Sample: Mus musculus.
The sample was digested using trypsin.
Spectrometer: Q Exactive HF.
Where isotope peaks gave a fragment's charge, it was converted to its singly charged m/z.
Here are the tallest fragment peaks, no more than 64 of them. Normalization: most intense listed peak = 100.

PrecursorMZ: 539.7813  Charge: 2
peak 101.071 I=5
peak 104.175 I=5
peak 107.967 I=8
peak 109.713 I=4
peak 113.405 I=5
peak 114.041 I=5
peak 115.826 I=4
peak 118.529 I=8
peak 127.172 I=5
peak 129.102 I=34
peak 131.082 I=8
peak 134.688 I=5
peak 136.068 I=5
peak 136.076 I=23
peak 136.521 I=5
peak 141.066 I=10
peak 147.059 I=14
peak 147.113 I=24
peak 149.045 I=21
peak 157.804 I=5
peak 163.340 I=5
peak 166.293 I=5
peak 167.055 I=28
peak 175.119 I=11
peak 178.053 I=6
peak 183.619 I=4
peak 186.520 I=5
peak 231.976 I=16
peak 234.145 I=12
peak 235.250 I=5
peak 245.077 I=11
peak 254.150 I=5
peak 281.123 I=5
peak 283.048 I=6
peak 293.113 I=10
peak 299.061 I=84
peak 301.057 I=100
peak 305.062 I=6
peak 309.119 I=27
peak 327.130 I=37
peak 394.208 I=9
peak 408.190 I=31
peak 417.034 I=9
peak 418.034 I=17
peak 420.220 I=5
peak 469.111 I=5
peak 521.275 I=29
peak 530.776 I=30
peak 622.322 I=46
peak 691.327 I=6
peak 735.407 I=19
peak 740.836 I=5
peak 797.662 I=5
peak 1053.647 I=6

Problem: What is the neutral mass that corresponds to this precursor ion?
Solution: A neutral mass of 1077.548 Da follows from (m/z − 1.00728) × 2.

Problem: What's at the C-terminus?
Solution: Lysine, K.

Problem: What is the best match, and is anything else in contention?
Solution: QGGTLTLC[Propionamide]SK (prob. 0.90)

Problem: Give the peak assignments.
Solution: a1 at 101.071, y1-H2O at 129.102, y1 at 147.113, y2 at 234.145, b4-NH3 at 327.130, y3 at 408.190, y4 at 521.275, prec-H2O 2+ at 530.776, y5 at 622.322, y6 at 735.407